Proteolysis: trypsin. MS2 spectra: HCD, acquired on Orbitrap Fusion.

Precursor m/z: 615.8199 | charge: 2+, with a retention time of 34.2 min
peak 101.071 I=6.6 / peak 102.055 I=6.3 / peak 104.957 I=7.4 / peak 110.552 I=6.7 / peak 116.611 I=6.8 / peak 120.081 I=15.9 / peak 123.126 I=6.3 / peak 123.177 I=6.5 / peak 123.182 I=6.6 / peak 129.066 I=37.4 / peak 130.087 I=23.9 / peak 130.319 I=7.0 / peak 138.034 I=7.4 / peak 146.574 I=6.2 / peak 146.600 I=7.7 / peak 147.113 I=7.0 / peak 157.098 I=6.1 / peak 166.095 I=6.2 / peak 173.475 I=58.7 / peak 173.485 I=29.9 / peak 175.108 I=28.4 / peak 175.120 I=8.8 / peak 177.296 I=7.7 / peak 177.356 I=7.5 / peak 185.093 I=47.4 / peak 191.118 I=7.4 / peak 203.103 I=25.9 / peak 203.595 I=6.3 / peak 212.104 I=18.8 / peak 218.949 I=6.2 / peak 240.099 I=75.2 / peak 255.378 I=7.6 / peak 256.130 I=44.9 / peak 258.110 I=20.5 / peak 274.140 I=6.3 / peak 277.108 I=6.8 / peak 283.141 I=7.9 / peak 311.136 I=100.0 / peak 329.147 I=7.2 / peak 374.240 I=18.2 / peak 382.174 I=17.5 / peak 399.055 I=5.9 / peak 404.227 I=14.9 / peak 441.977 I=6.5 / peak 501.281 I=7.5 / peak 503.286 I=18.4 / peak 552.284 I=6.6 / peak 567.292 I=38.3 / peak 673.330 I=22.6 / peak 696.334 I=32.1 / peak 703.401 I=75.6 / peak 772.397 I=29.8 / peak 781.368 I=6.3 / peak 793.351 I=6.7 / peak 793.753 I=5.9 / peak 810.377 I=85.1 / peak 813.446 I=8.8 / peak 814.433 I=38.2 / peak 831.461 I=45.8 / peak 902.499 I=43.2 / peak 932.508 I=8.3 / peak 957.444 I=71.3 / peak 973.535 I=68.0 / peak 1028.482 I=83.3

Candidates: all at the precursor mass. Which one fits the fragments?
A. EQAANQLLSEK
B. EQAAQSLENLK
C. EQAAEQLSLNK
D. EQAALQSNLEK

Answer: B, EQAAQSLENLK. b and y ions matched: 6 for A, 9 for B, 7 for C and 7 for D.

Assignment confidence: 99%
Interpreted peaks:
b3-H2O: 311.136
y6: 703.401
b2-H2O: 240.099
y9: 973.535
y7: 831.461
y8: 902.499
y7-NH3: 814.433
y1-NH3: 130.087
b2: 258.110
y4: 503.286
y3: 374.240
b4-H2O: 382.174
y7-H2O: 813.446
b3: 329.147
y1: 147.113
imm(Q): 101.071
a1: 102.055
Probable co-eluting peptide: TTAFNEYTGAR/2 at m/z 615.79, with y1 175.120, b2 203.103, b3 274.140, y4 404.227, y5 567.292, y6 696.334, y7 810.377, y8 957.444, y9 1028.482